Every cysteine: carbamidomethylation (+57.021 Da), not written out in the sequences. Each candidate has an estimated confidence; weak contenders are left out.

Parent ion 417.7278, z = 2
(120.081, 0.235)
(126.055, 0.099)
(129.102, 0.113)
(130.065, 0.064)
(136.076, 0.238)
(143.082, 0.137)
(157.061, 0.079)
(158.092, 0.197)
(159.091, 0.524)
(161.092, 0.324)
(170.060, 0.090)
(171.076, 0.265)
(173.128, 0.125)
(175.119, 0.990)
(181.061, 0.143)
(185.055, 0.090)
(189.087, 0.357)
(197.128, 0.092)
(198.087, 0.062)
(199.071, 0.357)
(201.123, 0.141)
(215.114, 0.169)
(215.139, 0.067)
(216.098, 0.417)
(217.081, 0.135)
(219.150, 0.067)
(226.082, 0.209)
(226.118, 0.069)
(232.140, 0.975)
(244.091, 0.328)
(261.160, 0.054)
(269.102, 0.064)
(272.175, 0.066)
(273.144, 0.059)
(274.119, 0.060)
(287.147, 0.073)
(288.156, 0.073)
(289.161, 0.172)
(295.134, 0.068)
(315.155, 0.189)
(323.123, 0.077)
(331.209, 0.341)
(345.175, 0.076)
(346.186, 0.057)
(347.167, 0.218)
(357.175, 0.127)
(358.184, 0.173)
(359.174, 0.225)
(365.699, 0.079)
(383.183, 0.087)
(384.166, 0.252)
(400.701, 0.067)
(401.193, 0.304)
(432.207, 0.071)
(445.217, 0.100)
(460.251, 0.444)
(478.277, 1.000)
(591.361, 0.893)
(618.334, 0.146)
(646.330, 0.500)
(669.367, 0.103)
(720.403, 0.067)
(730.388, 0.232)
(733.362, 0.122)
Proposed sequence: NELFVGR (99%)
Calculated monoisotopic mass: 833.4396 Da; Intensity explained: 43%; Measured neutral mass: 833.441 Da; Peptide ends: one end was not made by the enzyme; Residues whose order the peaks leave open: none
Fragment matches: {"120.081": "immonium F", "158.092": "y(1)-NH3+", "175.119": "y(1)+", "215.114": "y(2)-NH3+", "216.098": "a(2)+", "226.082": "b(2)-H2O+", "232.140": "y(2)+", "244.091": "b(2)+", "261.160": "internal-LF", "331.209": "y(3)+", "357.175": "b(3)+", "478.277": "y(4)+", "591.361": "y(5)+", "720.403": "y(6)+"}

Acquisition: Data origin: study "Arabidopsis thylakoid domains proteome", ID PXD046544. The biological material was derived from Arabidopsis thaliana. The protein sample was treated with trypsin for digestion. Tandem mass spectra were obtained on Q Exactive by means of HCD fragmentation.